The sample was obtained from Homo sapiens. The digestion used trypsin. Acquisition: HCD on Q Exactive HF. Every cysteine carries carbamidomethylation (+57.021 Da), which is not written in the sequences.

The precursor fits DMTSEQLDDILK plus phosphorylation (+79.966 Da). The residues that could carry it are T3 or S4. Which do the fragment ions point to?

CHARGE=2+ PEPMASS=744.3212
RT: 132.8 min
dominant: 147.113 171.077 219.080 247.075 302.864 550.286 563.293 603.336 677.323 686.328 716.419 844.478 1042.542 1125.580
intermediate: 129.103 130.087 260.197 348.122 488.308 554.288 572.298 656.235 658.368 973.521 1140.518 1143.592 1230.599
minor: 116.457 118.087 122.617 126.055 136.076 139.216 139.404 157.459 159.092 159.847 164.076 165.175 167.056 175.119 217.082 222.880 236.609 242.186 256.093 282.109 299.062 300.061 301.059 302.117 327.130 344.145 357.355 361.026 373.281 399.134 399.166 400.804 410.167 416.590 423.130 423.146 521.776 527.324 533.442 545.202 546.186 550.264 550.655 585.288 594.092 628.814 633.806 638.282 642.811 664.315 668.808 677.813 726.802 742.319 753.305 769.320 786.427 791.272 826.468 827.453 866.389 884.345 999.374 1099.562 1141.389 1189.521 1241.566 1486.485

The modified site is S4, giving DMTS(ph)EQLDDILK. With the modification on S4 there is a fit to b3 at 348.122 and y9 at 1140.518; with it on T3 there is not.

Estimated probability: 99%
Fragment assignments: a2 219.080; b2 247.075; y1 147.113; y5 603.336; y9-H3PO4 1042.542; y6 716.419; y7 844.478; y2 260.197; y10-H3PO4 1143.592; y10-H3PO4++ 572.298; y4 488.308; y1-H2O 129.103; y9 1140.518; b3 348.122; y1-NH3 130.087; y8 973.521; y9-H3PO4++ 521.776; y3 373.281; b5-H3PO4 546.186; y2-H2O 242.186; int LDD 344.145; y10 1241.566; y7-H2O 826.468; y7-NH3 827.453